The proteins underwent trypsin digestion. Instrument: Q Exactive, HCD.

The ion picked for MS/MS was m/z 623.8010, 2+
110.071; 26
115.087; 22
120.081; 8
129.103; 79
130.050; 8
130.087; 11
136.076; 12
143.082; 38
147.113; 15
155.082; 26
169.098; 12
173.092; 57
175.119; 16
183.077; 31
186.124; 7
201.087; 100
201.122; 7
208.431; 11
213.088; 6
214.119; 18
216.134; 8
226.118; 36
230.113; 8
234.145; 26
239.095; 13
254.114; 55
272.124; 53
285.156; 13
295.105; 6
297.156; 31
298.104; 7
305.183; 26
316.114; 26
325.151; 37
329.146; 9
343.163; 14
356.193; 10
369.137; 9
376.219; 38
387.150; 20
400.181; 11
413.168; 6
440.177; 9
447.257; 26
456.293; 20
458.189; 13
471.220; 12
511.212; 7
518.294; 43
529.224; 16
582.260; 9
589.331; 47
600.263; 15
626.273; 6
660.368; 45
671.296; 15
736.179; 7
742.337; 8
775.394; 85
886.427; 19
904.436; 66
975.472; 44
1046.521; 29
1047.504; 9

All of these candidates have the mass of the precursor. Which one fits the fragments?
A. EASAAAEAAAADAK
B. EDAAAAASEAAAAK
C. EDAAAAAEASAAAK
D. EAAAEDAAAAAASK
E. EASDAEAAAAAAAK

D, peptide EAAAEDAAAAAASK.

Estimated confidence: very strong, 99%
Peak annotations: internal AA-CO 115.087 | y1-H2O 129.103 | y1-NH3 130.087 | internal AA 143.082 | y1 147.113 | a2 173.092 | b2-H2O 183.077 | b2 201.087 | internal AAA 214.119 | y2-H2O 216.134 | internal AAS 230.113 | y2 234.145 | b3-H2O 254.114 | b3 272.124 | internal AAAA 285.156 | internal AED-H2O 298.104 | y3 305.183 | internal AED 316.114 | b4-H2O 325.151 | internal DAAA 329.146 | b4 343.163 | y4 376.219 | internal AAED 387.150 | y5 447.257 | y6 518.294 | y7 589.331 | y8 660.368 | y9 775.394 | y10-H2O 886.427 | y10 904.436 | y11 975.472 | y12 1046.521